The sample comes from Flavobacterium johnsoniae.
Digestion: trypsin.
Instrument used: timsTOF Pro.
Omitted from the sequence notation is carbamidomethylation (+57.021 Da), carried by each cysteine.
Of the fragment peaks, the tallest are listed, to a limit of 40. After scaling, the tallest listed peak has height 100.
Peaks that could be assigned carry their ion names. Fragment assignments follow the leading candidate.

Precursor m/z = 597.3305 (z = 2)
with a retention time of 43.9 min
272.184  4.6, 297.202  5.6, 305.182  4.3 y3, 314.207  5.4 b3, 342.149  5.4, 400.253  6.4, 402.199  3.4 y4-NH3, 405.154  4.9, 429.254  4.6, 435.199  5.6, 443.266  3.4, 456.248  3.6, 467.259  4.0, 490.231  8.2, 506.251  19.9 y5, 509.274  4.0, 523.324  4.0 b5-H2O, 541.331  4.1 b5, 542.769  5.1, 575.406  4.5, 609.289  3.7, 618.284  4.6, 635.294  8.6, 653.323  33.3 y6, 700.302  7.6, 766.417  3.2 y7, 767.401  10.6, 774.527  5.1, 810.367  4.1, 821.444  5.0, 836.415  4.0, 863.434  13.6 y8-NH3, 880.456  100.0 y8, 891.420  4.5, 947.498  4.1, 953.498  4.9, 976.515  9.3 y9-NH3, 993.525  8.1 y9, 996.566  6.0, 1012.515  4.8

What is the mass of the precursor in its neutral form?
Applying (m/z − 1.00728) × 2 yields 1192.646 Da.

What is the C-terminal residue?
K (lysine).

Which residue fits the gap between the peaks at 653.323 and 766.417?
The peaks are 113.094 apart, matching leucine or isoleucine (L/I) with residue mass 113.084.

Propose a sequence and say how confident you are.
1) SLINLFSNGTK 0.99

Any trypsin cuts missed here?
Zero missed sites.